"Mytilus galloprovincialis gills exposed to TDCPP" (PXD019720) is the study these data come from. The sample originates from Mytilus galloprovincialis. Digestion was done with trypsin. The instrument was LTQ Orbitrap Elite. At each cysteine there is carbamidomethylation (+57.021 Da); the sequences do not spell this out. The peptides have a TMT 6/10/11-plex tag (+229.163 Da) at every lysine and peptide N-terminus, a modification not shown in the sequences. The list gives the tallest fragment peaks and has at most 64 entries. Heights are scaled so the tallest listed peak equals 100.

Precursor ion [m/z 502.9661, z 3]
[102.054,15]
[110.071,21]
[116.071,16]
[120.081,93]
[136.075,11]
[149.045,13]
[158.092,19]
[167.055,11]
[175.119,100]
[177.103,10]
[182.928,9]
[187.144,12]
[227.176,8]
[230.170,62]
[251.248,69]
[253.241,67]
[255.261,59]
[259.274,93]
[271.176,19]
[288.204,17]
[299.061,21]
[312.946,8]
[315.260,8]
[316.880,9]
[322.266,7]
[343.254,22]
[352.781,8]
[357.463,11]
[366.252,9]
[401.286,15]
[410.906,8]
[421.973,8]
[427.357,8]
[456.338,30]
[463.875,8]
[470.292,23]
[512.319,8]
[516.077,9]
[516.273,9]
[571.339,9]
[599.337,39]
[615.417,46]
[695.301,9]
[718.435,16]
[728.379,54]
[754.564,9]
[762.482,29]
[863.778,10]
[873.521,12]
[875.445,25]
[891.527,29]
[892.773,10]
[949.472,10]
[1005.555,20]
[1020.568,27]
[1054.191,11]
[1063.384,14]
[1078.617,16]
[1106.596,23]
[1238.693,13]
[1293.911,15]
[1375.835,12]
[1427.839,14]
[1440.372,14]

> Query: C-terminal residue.
Arginine [R].

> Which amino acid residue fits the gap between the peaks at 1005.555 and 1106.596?
The spacing comes out at 101.041. That corresponds to threonine (T), residue mass 101.048.

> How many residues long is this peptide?
The peptide has 10 residues.

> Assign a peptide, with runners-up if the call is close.
1) TREEFLTLIR	almost certain

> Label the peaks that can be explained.
175.119 (y1) | 120.081 (F immonium) | 230.170 (cleaved tag) | 728.379 (b4-NH3) | 615.417 (y5) | 599.337 (b3-NH3) | 762.482 (y6) | 891.527 (y7) | 1020.568 (y8) | 875.445 (b5-NH3) | 470.292 (b2-NH3) | 1106.596 (b7) | 1005.555 (b6) | 158.092 (y1-NH3) | 271.176 (y2-NH3) | 288.204 (y2) | 401.286 (y3) | 102.054 (E immonium) | 873.521 (y7-H2O) | 227.176 (int LI)

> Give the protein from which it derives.
GTP cyclohydrolase 1 (MGAL_10B007271, A0A8B6EA72), residues 219 to 228.

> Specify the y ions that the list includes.
y1, y2, y3, y5, y6, y7 and y8.

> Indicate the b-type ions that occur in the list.
b6 and b7.

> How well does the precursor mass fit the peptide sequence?
The deviation from the calculated m/z of 502.9662 is -0.3 ppm.